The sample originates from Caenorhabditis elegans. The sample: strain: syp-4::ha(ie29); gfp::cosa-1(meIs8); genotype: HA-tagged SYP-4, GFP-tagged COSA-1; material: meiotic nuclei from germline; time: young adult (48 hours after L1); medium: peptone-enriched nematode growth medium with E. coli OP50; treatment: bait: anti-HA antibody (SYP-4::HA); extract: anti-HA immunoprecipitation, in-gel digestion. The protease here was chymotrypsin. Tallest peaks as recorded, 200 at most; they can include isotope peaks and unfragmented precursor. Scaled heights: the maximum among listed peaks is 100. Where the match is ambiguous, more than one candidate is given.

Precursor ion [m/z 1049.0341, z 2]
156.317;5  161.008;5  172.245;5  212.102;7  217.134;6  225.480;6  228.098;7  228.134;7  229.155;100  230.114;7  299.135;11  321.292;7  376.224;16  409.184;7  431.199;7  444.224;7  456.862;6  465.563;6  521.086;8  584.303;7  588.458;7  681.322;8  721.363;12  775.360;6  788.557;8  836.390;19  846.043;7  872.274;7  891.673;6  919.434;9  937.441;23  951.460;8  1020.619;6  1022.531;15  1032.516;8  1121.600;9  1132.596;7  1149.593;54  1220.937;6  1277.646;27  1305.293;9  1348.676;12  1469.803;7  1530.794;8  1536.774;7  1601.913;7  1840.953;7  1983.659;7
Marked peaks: 229.155 = y2; 376.224 = y3; 584.303 = b6; 721.363 = b7; 836.390 = b8; 937.441 = b9; 1149.593 = b11; 1277.646 = b12; 1348.676 = b13; 919.434 = b9-18; 1032.516 = b10-18; 1121.600 = a11; 212.102 = TQ-18 internal; 228.134 = VQ internal; 230.114 = TQ internal
Peptide candidates:
1. VGVNVDHDTLVQAGSTQFPL (0.90)
PTMs: none | Chemical formula: C92H145N25O31 | Calculated monoisotopic mass: 2096.0538 Da | Precursor error: -0.1 ppm | Explained intensity: 57% | Bond coverage: 9 of 19 | Protein: Peptidase_M16 domain-containing protein (ucr-2.1, G5EDD1) | Protein positions: 217-236 | Species: Caenorhabditis elegans | Observed mass: 2096.054 Da | Residues the ladder does not order: V1-D6, L10-V11, G14-Q17, P19-L20